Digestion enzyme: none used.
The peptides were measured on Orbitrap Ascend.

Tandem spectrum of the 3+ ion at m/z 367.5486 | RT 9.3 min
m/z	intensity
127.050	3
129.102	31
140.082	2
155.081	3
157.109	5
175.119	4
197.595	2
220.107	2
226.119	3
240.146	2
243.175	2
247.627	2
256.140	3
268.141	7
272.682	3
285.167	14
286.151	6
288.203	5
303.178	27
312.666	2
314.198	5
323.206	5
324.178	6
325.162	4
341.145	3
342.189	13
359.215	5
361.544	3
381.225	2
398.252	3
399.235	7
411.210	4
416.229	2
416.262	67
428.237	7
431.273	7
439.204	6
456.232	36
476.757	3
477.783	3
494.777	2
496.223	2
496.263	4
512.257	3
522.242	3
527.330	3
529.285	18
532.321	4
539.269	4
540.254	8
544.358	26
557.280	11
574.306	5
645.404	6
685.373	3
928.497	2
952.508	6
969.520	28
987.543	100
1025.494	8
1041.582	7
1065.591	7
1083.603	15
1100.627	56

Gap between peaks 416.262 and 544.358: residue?
The residue matching the gap of 128.096 is lysine (K), residue mass 128.095.

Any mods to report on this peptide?
No reportable modification.

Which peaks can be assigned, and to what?
mz,ion
288.203,y2
416.262,y3
544.358,y4
272.682,y4^2
645.404,y5
323.206,y5^2
285.167,b2
342.189,b3
456.232,b4
557.280,b5
685.373,b6
398.252,y3-H2O
399.235,y3-NH3
527.330,y4-NH3
268.141,b2-NH3
324.178,b3-H2O
325.162,b3-NH3
439.204,b4-NH3
220.107,b4-NH3^2
539.269,b5-H2O
540.254,b5-NH3
952.508,b8-NH3
476.757,b8-NH3^2
314.198,a3
428.237,a4
529.285,a5
361.544,precursor-H2O^3
1100.627,precursor

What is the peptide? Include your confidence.
RQGNTKQRI
Assignment confidence: 0.99

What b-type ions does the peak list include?
b2, b3, b4, b5 and b6.

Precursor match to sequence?
That is an error of +2.7 ppm, since the calculated m/z is 367.5476.